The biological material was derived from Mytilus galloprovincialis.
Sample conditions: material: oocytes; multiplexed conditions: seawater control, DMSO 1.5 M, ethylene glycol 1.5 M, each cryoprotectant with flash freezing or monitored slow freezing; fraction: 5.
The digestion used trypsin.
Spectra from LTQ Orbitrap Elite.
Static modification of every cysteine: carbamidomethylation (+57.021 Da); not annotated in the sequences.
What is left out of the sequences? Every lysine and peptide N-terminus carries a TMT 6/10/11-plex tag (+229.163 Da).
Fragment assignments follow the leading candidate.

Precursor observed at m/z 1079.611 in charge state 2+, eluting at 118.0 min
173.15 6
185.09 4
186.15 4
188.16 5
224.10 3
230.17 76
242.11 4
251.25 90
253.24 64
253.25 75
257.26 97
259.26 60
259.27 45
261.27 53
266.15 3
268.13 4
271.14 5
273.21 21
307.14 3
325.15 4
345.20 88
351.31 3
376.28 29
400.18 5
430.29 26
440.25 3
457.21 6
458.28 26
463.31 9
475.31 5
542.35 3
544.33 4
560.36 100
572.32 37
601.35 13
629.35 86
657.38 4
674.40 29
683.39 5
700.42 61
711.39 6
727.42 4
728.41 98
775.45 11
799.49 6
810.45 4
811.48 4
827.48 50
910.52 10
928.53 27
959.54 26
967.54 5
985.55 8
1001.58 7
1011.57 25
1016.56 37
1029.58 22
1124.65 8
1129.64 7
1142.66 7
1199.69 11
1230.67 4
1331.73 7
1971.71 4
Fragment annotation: 185.09: int PS, 224.10: int GPS-H2O, 230.17: whole tag, 242.11: int GPS, 271.14: int NGV, 345.20: b1+, 376.28: y1+, 400.18: int PSTN, 430.29: a2+, 458.28: b2+, 463.31: y2+, 542.35: y3-H2O+, 544.33: a3+, 560.36: y3+, 572.32: b3+, 601.35: a4+, 629.35: b4+, 657.38: y4-NH3+, 674.40: y4+, 700.42: a5+, 711.39: b5-NH3+, 728.41: b5+, 775.45: y5+, 799.49: a6+, 810.45: b6-NH3+, 827.48: b6+, 910.52: b7-H2O+, 928.53: b7+, 959.54: y7+, 1001.58: a8+, 1011.57: b8-H2O+, 1016.56: y8+, 1029.58: b8+, 1124.65: b9-H2O+, 1129.64: y9+, 1142.66: b9+, 1199.69: b10+, 1331.73: y11+
Shortlist: {"DINGVVTTIGPSTNPSK": "very strong"}
Modified residues: only the fixed ones; Formula: C88[13C]8H162N22[15N]2O31; Theoretical neutral mass: 2157.2047 Da; Protein match: Hemicentin (MGAL_10B047027, A0A8B6FU41); Protein positions: 68-84; Species: Mytilus galloprovincialis; Stretches of unproven order: P11-S12